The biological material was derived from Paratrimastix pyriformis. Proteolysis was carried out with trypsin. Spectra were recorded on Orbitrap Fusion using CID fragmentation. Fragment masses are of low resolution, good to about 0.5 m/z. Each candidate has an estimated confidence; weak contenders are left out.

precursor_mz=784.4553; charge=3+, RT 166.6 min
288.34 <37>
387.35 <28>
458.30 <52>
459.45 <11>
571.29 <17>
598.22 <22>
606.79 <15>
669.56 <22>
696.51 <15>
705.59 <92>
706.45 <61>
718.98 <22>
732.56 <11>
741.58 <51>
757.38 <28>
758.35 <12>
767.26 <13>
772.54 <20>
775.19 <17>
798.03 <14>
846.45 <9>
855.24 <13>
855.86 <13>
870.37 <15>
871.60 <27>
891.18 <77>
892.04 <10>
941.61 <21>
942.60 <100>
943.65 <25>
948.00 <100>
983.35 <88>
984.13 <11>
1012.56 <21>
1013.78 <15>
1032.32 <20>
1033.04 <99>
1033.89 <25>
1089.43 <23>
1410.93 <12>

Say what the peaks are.
288.34 = y2 +LR, 387.35 = y3 +V, 458.30 = y4 +A, 757.38 = y7 +DAL, 870.37 = y8 +L, 941.61 = y9 +A, 1012.56 = y10 +A, 705.59 = y14 2+, 669.56 = b5, 871.60 = b7 +SD, 942.60 = b8 +A, 606.79 = b11 2+ +PAT, 1410.93 = b13 +QA, 798.03 = b15 2+ +AL, 855.86 = b16 2+ +D, 891.18 = b17 2+ +A, 948.00 = b18 2+ +L, 983.35 = b19 2+ +A, 1033.04 = b20 2+ +V, 1089.43 = b21 2+ +L, 696.51 = y14-H2O 2+, 846.45 = b16-H2O 2+, 571.29 = y5 or y11 2+, 459.45 = y4 M+1, 758.35 = y7 M+1, 943.65 = b8 M+1

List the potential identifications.
* [+229.1629]-AALIASDAPATQAALDALAVLR (confidence 99%)

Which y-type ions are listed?
y2, y3, y4, y7, y8, y9, y10 and y14.

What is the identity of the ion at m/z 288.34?
The m/z 288.34 peak is y2, meaning the last 2 residues (LR), charge 1+.

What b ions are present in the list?
b5, b7, b8, b11, b13, b15, b16, b17, b18, b19, b20 and b21.